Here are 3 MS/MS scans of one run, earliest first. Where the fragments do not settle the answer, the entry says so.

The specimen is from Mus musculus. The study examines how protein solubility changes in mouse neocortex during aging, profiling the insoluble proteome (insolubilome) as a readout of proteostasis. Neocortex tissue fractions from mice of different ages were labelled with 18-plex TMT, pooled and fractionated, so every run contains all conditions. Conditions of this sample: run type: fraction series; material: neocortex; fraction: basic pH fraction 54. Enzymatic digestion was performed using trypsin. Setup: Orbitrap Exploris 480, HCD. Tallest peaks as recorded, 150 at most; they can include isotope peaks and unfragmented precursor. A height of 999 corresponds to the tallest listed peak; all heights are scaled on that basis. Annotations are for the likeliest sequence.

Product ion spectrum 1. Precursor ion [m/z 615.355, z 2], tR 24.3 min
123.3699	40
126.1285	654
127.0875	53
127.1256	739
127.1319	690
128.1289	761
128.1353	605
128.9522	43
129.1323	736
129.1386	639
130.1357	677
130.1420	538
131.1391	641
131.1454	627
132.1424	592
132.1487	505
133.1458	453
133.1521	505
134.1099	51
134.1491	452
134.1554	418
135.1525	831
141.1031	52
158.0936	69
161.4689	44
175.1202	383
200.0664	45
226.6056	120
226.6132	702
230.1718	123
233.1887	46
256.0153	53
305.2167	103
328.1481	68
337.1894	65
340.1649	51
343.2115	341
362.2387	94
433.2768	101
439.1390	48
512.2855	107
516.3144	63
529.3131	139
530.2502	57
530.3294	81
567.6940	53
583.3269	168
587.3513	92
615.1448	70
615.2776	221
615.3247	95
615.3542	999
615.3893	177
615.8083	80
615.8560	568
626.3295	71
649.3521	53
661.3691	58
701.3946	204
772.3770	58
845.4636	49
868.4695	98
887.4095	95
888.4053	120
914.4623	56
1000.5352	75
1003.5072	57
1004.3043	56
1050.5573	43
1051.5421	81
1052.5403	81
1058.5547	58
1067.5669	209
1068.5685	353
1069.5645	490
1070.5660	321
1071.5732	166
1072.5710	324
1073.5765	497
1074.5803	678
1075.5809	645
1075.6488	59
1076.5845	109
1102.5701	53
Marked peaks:
precursor²⁺ 615.3542
reporter 135.1525
reporter 128.1289
reporter 127.1256
reporter 129.1323
reporter 127.1319
reporter 130.1357
reporter 126.1285
reporter 131.1391
reporter 129.1386
reporter 131.1454
reporter 128.1353
reporter 132.1424
precursor²⁺ M+1 615.8560
reporter 130.1420
reporter 132.1487
reporter 133.1521
reporter 133.1458
reporter 134.1491
reporter 134.1554
y1 175.1202
b5 701.3946
y5 529.3131
y5-NH3 512.2855
intact tag 305.2167
y9 868.4695
b1 362.2387
b4 587.3513
b3 530.3294
y6-NH3 626.3295
y1-NH3 158.0936
Proposed peptide: [TMTpro]-GPAGNPGLSR (likely, 80%) / other (unlikely, 20%)

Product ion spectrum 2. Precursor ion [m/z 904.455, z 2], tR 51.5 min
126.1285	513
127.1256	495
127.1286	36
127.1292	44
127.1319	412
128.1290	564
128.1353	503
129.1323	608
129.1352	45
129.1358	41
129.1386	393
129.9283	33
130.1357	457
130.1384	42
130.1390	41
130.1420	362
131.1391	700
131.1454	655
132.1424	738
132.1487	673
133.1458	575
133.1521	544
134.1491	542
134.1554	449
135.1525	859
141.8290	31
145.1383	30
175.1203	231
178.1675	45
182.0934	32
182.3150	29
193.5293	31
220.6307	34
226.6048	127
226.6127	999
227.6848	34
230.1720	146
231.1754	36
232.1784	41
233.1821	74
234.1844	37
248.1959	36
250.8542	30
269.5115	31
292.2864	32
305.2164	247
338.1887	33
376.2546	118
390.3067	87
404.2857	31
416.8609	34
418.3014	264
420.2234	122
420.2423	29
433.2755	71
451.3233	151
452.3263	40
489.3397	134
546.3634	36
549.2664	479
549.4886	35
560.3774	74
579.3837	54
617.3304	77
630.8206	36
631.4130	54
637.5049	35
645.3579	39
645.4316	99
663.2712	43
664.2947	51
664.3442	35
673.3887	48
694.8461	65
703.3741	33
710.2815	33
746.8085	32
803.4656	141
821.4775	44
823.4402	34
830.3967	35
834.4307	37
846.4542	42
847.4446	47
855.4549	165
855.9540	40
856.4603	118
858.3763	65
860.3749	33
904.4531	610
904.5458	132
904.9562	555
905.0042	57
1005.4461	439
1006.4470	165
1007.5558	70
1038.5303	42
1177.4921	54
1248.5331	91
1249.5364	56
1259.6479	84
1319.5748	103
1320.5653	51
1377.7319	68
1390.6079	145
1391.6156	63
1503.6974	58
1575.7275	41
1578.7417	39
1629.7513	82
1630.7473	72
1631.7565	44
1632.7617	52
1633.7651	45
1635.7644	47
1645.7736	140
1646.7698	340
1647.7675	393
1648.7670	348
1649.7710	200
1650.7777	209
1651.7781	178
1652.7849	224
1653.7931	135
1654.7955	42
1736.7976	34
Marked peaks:
reporter 135.1525
reporter 132.1424
reporter 131.1391
reporter 132.1487
reporter 131.1454
precursor²⁺ 904.4531
reporter 129.1323
reporter 133.1458
reporter 128.1290
precursor²⁺ M+1 904.9562
reporter 133.1521
reporter 134.1491
reporter 126.1285
reporter 128.1353
reporter 127.1256
y5 549.2664
reporter 130.1357
reporter 134.1554
y9 1005.4461
reporter 127.1319
reporter 129.1386
reporter 130.1420
b1 418.3014
intact tag 305.2164
y1 175.1203
y9 M+1 1006.4470
y14 1390.6079
b6 803.4656
b2 489.3397
y4 420.2234
y13 1319.5748
y12 1248.5331
a1 390.3067
b10 1259.6479
b3 560.3774
b8 1007.5558
b11²⁺ 694.8461
y8 858.3763
y14 M+1 1391.6156
y12 M+1 1249.5364
y11 1177.4921
b4 631.4130
y6 664.2947
reporter 129.1352
reporter 127.1292
reporter 130.1384
reporter 130.1390
reporter 129.1358
reporter 127.1286
Proposed peptide: [TMTpro]-LAAAGDFGHDEASSR (confident, 99%)
PTMs: a TMTpro tag on the N-terminus | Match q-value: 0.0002 | Order taken from the database: G5-D6, A12-S14

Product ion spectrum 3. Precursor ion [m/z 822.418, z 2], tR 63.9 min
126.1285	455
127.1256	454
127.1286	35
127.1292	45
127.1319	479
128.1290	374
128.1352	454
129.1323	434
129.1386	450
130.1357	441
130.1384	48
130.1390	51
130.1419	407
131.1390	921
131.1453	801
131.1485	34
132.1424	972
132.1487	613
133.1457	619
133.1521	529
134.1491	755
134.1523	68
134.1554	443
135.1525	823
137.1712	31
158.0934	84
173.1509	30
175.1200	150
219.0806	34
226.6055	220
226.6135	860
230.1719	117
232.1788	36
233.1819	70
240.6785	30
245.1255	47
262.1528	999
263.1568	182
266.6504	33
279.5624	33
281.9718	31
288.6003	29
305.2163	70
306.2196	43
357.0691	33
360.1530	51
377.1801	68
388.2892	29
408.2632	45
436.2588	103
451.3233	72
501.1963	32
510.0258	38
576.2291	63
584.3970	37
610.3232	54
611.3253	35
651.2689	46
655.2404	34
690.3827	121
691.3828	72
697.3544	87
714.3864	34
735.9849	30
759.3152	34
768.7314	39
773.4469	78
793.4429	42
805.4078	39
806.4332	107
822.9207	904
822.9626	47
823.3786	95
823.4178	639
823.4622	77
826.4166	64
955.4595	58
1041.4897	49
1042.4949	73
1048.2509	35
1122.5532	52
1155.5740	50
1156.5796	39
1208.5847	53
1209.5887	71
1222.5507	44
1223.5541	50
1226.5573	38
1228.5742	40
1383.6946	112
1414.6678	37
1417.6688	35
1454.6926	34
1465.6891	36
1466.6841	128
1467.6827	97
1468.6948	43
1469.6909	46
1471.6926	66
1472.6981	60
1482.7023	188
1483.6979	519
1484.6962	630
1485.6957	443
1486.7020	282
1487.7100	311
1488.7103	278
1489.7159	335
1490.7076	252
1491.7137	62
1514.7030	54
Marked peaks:
y2 262.1528
reporter 132.1424
reporter 131.1390
reporter 135.1525
reporter 131.1453
reporter 134.1491
reporter 133.1457
reporter 132.1487
reporter 133.1521
reporter 127.1319
reporter 126.1285
reporter 128.1352
reporter 127.1256
reporter 129.1386
reporter 134.1554
reporter 130.1357
reporter 129.1323
reporter 130.1419
reporter 128.1290
y2 M+1 263.1568
y1 175.1200
y6 690.3827
b1 436.2588
b4 697.3544
y1-NH3 158.0934
y6 M+1 691.3828
y11 M+1 1209.5887
intact tag 305.2163
y3 377.1801
reporter 134.1523
b3 610.3232
y11 1208.5847
y3-NH3 360.1530
reporter 130.1390
b7 1041.4897
reporter 130.1384
y2-NH3 245.1255
reporter 127.1292
a1 408.2632
b3 M+1 611.3253
reporter 127.1286
reporter 131.1485
Proposed peptide: [TMTpro]-MSSSQESLLDSR (probable, 90%)
PTMs: a TMTpro tag on the N-terminus | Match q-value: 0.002 | Order taken from the database: Q5-E6